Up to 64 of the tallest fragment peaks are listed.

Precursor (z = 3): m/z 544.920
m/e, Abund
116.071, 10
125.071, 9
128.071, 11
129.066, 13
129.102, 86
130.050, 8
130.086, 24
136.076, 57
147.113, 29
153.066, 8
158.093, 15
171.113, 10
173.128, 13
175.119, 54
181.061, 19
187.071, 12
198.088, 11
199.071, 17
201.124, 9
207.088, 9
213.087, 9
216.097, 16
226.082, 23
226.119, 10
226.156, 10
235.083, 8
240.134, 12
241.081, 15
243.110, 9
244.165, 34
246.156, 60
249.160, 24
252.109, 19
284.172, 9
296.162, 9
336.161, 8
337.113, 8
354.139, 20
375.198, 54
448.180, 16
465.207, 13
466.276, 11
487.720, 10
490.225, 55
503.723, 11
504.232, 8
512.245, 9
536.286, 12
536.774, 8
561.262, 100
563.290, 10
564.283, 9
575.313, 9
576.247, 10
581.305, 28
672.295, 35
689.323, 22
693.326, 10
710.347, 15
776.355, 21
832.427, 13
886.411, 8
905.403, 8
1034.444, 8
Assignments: 175.12 y_1, 246.16 y_2, 375.20 y_3, 490.23 y_4, 561.26 y_5, 689.32 y_6, 776.36 y_7, 905.40 y_8, 1034.44 y_9, 158.09 y_1-NH3, 672.30 y_6-NH3, 336.16 y_6-H2O^2+, 226.08 b_2-H2O, 354.14 b_3-H2O, 581.31 b_5-H2O, 710.35 b_6-H2O, 216.10 a_2, 187.07 internal AD, 243.11 internal NQ
Interpretation: ENQKVEESQADEAR (0.99)
PTMs: none
Calculated monoisotopic mass: 1631.7387 Da
Cleavages seen: 9 of 13
Source protein: Myosin tail region-interacting protein MTI1 (BBC1, P47068)
Taxon: Saccharomyces cerevisiae
Observed mass: 1631.738 Da
Stretches of unproven order: E1-V5

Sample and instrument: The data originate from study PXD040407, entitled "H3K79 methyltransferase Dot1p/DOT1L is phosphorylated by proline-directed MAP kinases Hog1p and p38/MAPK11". The biological material was derived from Saccharomyces cerevisiae. Recorded for this sample: material: purified Dot1p protein (gel band). Cleaved with trypsin. The mass spectrometer used for acquisition was Q Exactive HF.